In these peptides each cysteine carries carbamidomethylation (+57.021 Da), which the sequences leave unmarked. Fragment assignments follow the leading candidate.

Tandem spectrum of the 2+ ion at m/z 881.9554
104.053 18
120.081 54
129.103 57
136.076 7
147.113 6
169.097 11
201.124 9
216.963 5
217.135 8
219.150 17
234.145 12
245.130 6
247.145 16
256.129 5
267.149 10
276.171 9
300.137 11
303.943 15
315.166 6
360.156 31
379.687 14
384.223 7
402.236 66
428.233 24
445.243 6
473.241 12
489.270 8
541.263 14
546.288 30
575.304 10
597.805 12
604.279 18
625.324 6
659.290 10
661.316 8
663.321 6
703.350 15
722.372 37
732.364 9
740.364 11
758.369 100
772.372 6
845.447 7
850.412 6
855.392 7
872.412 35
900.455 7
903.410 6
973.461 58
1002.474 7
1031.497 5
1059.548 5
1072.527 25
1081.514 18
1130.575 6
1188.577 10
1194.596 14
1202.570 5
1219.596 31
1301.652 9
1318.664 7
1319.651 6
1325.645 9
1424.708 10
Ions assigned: y4 = 489.270, y6 = 732.364, y7 = 845.447, y9 = 1059.548, y10 = 1188.577, y11 = 1301.652, b4 = 315.166, b9-H2O = 900.455, imm(F) = 120.081
Top hit: GGVTFLEDVLNEVQSR
Match probability: 0.90
Alternatives: nothing close
Chemical formula: C76H123N21O27
Monoisotopic mass: 1761.8897 Da
Mass error: +3.7 ppm
Intensity explained: 11%
Backbone bonds with an ion: 7 of 15
Organism: Mus musculus
Stretches of unproven order: G1-T4, D8-V9, N11-E12, V13-R16

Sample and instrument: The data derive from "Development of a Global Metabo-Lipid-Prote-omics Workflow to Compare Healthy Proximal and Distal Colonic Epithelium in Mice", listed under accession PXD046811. Sample origin: Mus musculus. Recorded for this sample: genotype: wild type; health: healthy. The protease used was trypsin. Note that the data were acquired on Q Exactive HF-X with HCD fragmentation.